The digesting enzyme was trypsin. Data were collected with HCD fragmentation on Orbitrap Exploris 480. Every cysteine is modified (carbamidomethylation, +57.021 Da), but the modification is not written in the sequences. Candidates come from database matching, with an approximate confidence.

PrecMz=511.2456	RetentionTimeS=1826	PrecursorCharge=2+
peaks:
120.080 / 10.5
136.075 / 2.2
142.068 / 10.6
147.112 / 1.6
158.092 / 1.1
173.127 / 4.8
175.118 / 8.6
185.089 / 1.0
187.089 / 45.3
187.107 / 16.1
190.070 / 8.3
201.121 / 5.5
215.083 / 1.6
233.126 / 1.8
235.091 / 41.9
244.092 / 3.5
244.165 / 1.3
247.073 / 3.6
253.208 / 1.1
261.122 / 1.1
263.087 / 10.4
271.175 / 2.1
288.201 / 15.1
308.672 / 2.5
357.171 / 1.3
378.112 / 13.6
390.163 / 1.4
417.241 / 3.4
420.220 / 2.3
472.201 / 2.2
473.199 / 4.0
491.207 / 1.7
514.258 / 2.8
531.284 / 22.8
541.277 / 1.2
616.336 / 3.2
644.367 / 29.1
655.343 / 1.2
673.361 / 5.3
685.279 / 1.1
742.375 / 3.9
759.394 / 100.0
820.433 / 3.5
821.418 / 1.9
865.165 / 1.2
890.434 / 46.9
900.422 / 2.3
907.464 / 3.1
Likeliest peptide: MMDINEIR
Estimated confidence: confident
Other contenders: none found
Elemental formula: C41H72N12O14S2
Precursor error: +3.3 ppm
Backbone bonds with an ion: 7 of 7
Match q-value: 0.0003
Precursor neutral mass: 1020.477 Da
Assignments: y1-17 (158.09), y1 (175.12), a2 (235.09), int(NE) (244.09), int(MD) (247.07), b2 (263.09), y2-17 (271.18), y2 (288.20), int(INE) (357.17), b3 (378.11), y3 (417.24), int(DINE) (472.20), y4-17 (514.26), y4 (531.28), y5 (644.37), y6-17 (742.38), y6 (759.39), y7 (890.43)